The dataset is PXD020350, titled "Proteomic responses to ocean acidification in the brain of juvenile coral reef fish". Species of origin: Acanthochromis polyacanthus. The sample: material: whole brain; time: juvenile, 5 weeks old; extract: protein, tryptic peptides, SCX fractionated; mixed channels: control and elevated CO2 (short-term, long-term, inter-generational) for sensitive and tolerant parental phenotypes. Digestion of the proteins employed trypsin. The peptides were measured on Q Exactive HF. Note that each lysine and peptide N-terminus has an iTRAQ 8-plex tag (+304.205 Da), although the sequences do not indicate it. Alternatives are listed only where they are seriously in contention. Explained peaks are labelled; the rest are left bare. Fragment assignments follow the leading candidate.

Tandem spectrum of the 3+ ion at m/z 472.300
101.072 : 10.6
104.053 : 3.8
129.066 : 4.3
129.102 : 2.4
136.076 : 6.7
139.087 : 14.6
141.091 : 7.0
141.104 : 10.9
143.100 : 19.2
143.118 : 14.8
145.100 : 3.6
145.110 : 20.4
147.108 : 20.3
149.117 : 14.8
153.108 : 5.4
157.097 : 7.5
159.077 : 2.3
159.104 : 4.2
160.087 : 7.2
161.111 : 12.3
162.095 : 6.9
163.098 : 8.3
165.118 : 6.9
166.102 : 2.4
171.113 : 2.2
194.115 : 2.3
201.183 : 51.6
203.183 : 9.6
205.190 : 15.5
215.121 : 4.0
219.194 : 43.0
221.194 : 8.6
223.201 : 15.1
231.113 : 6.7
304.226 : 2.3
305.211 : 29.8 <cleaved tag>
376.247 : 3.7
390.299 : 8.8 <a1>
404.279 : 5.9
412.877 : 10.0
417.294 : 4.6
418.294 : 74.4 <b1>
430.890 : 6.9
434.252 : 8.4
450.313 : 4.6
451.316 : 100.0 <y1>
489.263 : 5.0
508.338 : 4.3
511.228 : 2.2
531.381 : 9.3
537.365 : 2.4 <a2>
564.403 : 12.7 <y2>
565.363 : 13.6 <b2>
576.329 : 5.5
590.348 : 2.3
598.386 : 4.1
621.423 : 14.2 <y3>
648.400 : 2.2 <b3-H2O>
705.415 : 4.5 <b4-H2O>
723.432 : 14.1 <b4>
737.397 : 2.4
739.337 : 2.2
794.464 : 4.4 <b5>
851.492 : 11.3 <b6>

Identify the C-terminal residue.
Lysine, i.e. K.

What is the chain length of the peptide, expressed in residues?
Peptide length = 8 residues.

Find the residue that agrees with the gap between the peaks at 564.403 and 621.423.
The residue matching the gap of 57.020 is glycine (G), residue mass 57.021.

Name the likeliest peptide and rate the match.
IFTGAGLK - 99%

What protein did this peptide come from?
A kinase (PRKA) anchor protein 12b (A0A3Q1EPH4), residues 366 to 373 (shared; other genes: 1).

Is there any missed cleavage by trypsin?
Zero missed sites.

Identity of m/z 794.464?
At m/z 794.464 the ion is b5, which denotes the first 5 residues (IFTGA), charge 1+.

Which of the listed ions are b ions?
b1, b2, b4, b5 and b6.